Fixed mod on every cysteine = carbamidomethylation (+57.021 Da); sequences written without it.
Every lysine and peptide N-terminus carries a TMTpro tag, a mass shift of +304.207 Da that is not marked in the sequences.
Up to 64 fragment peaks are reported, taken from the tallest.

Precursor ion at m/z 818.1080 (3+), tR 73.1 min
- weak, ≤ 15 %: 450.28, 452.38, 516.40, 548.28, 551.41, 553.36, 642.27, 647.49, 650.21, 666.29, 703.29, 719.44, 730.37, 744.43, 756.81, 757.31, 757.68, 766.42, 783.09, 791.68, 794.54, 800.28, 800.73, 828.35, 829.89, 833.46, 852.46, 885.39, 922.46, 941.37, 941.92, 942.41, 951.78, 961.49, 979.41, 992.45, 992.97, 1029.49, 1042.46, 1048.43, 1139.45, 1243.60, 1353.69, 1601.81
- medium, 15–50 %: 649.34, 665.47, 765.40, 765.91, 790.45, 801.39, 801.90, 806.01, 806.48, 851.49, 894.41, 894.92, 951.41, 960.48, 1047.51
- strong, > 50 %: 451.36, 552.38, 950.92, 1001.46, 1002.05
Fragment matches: y1 (451.36); y2 (552.38); y3 (665.47); y4 (794.54); y5 (851.49); y6 (922.46); b3 (548.28); b4 (649.34); b7 (960.48); b8 (1047.51); b10 (1243.60); b12++ (730.37); b13++ (765.91); b14 (1601.81); b14++ (801.39); b15++ (829.89); b16++ (894.41); b17++ (950.92); b18++ (1001.46); y3-H2O (647.49); b8-H2O (1029.49); b16-H2O++ (885.39); b17-H2O++ (941.92); b18-H2O++ (992.45); y1 iso1 (452.38); y2 iso1 (553.36); b4 iso1 (650.21); y3 iso1 (666.29); y5 iso1 (852.46); b7 iso1 (961.49); b8 iso1 (1048.43)
Peptide call: GDATPDVSPVTDAAGELTK
Chance of being right: 99%
Competing matches: none found
Modified residues: only the fixed ones
Formula: C93[13C]14H176N22[15N]4O38
Calculated monoisotopic mass: 2451.2990 Da
Precursor error: +1.3 ppm
Intensity explained: 66%
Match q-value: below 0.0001
From protein: Putative secreted protein (KY5_3040c, A0A291Q919)
Position in protein: 109-127
Taxon: Streptomyces formicae
Observed mass: 2451.302 Da

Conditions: Biological source: Streptomyces formicae. Protease: trypsin. Tandem mass spectra were obtained on Orbitrap Eclipse by means of CID fragmentation. Fragment m/z values are accurate only to about 0.5.